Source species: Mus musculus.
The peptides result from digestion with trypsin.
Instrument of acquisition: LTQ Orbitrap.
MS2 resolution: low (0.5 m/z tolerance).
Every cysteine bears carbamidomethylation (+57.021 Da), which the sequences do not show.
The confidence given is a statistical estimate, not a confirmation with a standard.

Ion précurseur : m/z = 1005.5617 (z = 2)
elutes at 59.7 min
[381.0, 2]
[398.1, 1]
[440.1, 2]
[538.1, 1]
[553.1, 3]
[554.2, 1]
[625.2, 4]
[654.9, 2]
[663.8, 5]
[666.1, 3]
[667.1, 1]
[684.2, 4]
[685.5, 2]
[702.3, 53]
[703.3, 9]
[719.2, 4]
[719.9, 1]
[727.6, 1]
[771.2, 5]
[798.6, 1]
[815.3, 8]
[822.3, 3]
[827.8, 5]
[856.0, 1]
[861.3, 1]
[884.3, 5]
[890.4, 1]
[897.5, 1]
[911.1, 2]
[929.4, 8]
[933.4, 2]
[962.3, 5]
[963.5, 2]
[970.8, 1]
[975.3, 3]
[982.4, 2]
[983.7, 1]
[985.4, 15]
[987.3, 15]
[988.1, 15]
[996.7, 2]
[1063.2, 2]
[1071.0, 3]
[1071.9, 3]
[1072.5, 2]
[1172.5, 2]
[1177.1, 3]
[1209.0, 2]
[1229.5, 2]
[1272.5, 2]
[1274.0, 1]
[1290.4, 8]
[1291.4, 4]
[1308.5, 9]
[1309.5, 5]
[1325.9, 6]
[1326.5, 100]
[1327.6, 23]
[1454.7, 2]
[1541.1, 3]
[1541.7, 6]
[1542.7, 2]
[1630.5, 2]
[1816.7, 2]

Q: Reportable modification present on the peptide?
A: Yes, the peptide bears a heavy SILAC label on R19.

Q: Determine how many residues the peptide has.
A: Residues: 19.

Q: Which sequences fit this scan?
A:
- ELLLSQPGTAANIPSHVTR(+6), probability 99%

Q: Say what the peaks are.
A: 663.8 -> y(13)^2+ | 666.1 -> b(6)-H2O | 702.3 -> y(6) | 703.3 -> y(6) isotope | 771.2 -> y(15)^2+ | 815.3 -> y(7) | 827.8 -> y(16)^2+ | 884.3 -> y(17)^2+ | 929.4 -> y(8) | 1229.5 -> y(12) | 1308.5 -> b(13) | 1309.5 -> b(13) isotope | 1326.5 -> y(13) | 1327.6 -> y(13) isotope | 1454.7 -> y(14) | 1541.7 -> y(15) | 1542.7 -> y(15) isotope

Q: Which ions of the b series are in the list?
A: b13.

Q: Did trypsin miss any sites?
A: None were missed.